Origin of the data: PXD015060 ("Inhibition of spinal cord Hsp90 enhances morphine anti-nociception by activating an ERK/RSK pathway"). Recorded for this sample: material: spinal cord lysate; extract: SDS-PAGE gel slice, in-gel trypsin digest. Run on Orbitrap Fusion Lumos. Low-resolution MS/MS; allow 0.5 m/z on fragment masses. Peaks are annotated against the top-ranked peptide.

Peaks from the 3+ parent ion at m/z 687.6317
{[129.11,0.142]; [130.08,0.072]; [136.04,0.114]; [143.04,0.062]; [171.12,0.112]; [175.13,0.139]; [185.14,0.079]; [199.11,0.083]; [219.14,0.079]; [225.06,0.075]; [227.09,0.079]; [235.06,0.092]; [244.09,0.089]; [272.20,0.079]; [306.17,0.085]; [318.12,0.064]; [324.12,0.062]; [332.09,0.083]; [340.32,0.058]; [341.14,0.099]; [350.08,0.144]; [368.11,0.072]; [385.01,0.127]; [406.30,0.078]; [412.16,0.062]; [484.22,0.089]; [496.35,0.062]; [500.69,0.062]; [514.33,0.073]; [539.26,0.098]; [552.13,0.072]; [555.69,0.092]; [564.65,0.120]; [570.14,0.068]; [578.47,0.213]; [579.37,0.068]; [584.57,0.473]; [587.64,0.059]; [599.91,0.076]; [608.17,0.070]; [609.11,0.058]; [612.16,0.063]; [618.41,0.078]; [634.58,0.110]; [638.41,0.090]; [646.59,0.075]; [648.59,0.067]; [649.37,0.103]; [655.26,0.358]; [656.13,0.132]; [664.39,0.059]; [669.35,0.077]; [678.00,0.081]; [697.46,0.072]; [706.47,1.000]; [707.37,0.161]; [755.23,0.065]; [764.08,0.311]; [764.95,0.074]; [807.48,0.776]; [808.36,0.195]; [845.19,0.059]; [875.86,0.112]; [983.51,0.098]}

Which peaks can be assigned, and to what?
y1 = 175.13 | b4-H3PO4^2 = 219.14 | y2 = 272.20 | b3-H3PO4 = 350.08 | y6^2 = 385.01 | y8^2 = 500.69 | b5-H3PO4 = 552.13 | y9^2 or b15-H3PO4^3 = 564.65 | y15^3 = 584.57 | y5-NH3 or b11-H2O^2 = 638.41 | y11^2 = 678.00 | y12^2 = 706.47 | y13^2 = 764.08 | y14^2 = 807.48 | y15^2 = 875.86 | y8-NH3 = 983.51

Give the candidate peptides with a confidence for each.
ET[+79.9663]HSDGPEQCELVQRPR
Probability correct: 85%
Other contenders: ETHS[+79.9663]DGPEQCELVQRPR (10%)

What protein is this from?
Voltage-dependent calcium channel subunit alpha-2/delta-2 (Cacna2d2, Q6PHS9), residues 1077 to 1093.

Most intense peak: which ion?
m/z 706.47, ion y12^2, the last 12 residues (GPEQCELVQRPR), charge 2+.

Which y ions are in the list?
y1, y2, y6, y8, y11, y12, y13, y14 and y15.